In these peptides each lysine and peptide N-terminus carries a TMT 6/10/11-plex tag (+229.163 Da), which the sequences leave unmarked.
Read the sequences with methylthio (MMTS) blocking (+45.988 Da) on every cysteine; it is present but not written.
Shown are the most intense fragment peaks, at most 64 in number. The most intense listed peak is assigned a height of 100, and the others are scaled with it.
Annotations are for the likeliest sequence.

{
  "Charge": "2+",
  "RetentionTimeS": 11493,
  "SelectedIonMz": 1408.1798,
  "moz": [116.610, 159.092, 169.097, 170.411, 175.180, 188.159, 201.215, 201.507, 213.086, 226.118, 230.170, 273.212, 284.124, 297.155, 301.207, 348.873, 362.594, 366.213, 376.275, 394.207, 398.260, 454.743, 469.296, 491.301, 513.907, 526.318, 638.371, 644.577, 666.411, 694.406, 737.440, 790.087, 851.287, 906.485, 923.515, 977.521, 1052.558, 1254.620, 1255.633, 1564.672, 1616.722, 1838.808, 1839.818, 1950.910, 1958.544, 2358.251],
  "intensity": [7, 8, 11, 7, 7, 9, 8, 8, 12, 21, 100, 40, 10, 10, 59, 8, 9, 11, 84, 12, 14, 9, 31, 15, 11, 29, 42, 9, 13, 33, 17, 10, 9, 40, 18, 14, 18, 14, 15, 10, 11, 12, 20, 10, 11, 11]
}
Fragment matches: 159.092 is Imm-W; 169.097 is internal PA; 213.086 is internal PD; 226.118 is internal PAG; 230.170 is whole tag; 273.212 is a1; 284.124 is internal APD; 297.155 is internal AGPA; 301.207 is b1; 376.275 is y1; 394.207 is internal PAGPA; 398.260 is b2; 469.296 is b3; 491.301 is y2; 526.318 is b4; 638.371 is y3; 666.411 is a6; 694.406 is b6; 737.440 is y4; 906.485 is b8; 923.515 is y5; 977.521 is b9; 1052.558 is y6; 1254.620 is y8; 1255.633 is y8 iso1; 1838.808 is y14; 1839.818 is y14 iso1
ID: APAGPAPDAPEDAGDSDEWVFDK (secure)
PTMs: only the fixed ones | Molecular formula: C119[13C]8H185N27[15N]2O43 | Intensity explained: 80% | Backbone bonds with an ion: 14 of 22 | Order taken from the database: P5-A6, P7-D8, P10-D15, S16-D17

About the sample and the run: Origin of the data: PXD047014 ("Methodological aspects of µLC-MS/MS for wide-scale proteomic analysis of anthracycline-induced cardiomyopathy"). The biological material was derived from Oryctolagus cuniculus. Protease used: trypsin. The measurements used Q Exactive as the mass spectrometer and HCD for fragmentation.